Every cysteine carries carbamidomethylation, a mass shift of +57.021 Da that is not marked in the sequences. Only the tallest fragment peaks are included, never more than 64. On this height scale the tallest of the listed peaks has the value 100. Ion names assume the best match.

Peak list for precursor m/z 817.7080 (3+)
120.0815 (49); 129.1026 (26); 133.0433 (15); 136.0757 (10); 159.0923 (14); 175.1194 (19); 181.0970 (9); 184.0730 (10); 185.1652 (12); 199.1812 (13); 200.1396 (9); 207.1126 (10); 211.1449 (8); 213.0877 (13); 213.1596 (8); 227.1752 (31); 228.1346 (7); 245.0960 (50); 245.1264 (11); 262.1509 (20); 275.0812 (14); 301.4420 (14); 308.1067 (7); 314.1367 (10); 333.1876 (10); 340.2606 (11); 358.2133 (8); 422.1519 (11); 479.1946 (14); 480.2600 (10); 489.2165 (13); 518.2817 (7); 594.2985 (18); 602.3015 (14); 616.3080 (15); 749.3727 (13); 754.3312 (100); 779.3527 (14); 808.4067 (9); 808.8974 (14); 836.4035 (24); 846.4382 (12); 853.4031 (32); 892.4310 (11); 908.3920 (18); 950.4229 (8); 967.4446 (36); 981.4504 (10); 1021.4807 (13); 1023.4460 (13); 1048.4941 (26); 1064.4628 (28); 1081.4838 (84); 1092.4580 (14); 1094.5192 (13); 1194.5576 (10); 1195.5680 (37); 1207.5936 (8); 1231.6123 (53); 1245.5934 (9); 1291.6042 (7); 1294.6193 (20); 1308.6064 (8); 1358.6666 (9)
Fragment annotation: {"y1 +R": 175.1194, "y2 +S": 262.1509, "y3 +A": 333.1876, "y4 +F": 480.2600, "y5 +N": 594.2985, "y6 +C": 754.3312, "y7 +V": 853.4031, "y8 +N": 967.4446, "y9 +N": 1081.4838, "y10 +I": 1194.5576, "y11 +N": 1308.6064, "b4": 479.1946, "b7 +PFL": 836.4035, "y2-NH3": 245.1264, "y8-NH3": 950.4229, "y9-NH3": 1064.4628, "y11-NH3": 1291.6042, "a2": 207.1126, "a7": 808.4067, "internal NI-CO": 200.1396, "internal NI": 228.1346, "internal PM(ox)": 245.0960, "internal CN": 275.0812, "internal FC": 308.1067, "internal PFL": 358.2133, "internal FCN": 422.1519, "internal PM(ox)PF": 489.2165, "internal PM(ox)PFL": 602.3015, "internal PM(ox)PFLF": 749.3727, "internal PFLFCN": 779.3527, "immonium F": 120.0815, "immonium C(cam)": 133.0433}
Assignment: FSPM(ox)PFLFCNINNVCNFASR (0.99)
Mods: oxidation on M4
Monoisotopic mass: 2450.0970 Da
Share of listed intensity explained: 58%
Cleavages seen: 13 of 19
Protein: Collagen alpha-1(IV) chain (col4a1, A0A8N7UT91)
Protein positions: 1468-1487
Precursor neutral mass: 2450.102 Da
Residues whose order the peaks leave open: F1-M4, P5-L7, F8-C9

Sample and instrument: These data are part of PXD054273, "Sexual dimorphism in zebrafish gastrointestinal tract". Biological source: Danio rerio. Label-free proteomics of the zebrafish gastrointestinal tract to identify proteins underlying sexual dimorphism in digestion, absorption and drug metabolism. Conditions of this sample: material: gastrointestinal tract. The proteins had been digested by trypsin. Spectra from Q Exactive HF, fragmentation method HCD.